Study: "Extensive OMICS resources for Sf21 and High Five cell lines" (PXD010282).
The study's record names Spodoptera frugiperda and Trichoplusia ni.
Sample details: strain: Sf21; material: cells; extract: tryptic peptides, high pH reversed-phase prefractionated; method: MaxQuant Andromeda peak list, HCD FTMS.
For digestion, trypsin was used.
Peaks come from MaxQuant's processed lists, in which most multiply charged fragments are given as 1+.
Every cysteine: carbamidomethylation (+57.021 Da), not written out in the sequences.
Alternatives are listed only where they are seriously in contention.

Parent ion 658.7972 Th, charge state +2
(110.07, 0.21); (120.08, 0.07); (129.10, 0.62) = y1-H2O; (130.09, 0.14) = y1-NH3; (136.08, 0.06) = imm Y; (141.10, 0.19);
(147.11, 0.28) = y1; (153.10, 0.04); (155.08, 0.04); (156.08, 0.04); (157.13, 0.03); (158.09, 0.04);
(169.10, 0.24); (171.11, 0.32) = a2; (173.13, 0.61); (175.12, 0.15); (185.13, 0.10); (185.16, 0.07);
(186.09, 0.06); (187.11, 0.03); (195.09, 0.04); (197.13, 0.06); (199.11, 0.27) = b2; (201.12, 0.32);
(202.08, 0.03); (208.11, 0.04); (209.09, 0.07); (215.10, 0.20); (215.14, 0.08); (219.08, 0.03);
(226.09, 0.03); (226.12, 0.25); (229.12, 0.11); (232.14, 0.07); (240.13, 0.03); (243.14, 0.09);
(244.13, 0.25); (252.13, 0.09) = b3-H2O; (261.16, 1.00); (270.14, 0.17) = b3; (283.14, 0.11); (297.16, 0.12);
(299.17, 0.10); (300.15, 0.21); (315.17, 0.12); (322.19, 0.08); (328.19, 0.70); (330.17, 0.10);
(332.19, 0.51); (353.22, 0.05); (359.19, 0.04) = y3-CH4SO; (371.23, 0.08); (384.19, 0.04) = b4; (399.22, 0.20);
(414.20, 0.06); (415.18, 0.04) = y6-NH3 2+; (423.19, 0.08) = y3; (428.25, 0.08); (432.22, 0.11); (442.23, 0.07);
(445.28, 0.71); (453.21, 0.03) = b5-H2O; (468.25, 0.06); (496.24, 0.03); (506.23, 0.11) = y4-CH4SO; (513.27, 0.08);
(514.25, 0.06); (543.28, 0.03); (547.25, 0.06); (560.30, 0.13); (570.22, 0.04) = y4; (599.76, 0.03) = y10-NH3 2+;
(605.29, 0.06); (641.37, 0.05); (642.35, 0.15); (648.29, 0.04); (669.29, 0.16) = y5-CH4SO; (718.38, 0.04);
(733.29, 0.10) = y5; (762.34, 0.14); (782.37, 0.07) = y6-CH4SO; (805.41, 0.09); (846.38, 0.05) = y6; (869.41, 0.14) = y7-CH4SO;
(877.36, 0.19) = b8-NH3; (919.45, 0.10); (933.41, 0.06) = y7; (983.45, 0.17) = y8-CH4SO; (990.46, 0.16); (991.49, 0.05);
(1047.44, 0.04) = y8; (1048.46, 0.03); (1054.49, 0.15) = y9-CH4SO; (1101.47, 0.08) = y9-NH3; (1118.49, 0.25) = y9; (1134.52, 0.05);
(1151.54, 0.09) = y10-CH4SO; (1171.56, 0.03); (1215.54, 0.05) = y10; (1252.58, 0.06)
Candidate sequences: {"TPANSLYM(ox)M(ox)EK": "99%"}
Molecular formula: C55H89N13O20S2; Calculated mass: 1315.5788 Da; Precursor mass error: +0.8 ppm; Intensity explained: 30%; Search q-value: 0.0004; Precursor neutral mass: 1315.580 Da